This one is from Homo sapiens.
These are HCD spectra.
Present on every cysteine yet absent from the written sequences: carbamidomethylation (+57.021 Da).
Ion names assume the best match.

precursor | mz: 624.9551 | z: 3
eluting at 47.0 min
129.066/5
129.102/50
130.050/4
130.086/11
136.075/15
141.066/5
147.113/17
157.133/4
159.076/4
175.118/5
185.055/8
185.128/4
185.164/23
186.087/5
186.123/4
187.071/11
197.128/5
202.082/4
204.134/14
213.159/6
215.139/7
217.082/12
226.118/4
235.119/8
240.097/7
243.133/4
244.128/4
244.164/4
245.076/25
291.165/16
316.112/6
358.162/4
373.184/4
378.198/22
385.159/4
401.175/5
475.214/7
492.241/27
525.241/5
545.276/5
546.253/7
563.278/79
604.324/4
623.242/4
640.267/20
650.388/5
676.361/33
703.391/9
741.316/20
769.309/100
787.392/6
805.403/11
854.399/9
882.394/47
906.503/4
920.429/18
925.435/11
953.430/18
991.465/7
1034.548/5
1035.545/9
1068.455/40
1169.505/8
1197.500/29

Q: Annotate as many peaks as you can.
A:
147.113,y1
204.134,y2
291.165,y3
378.198,y4
492.241,y5
563.278,y6
676.361,y7
805.403,y8
920.429,y9
991.465,y10
240.097,b2
525.241,b4
640.267,b5
769.309,b6
385.159,b6(2+)
882.394,b7
953.430,b8
1068.455,b9
1197.500,b10
129.102,y1-H2O
130.086,y1-NH3
186.123,y2-H2O
475.214,y5-NH3
546.253,y6-NH3
787.392,y8-H2O
623.242,b5-NH3
741.316,a6
854.399,a7
925.435,a8
1169.505,a10
157.133,internal LA-CO
159.076,internal AD-CO
185.128,internal LA
186.087,internal AN
187.071,internal AD
202.082,internal NS
215.139,internal EL-CO
217.082,internal DE-CO
243.133,internal EL
245.076,internal DE
316.112,internal ADE
358.162,internal DEL
401.175,internal ERD

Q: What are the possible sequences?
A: (pyro)-QQERDELADEIANSSGK
Certainty: near certain

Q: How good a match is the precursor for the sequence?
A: By calculation the m/z is 624.9572, which means an error of -3.3 ppm.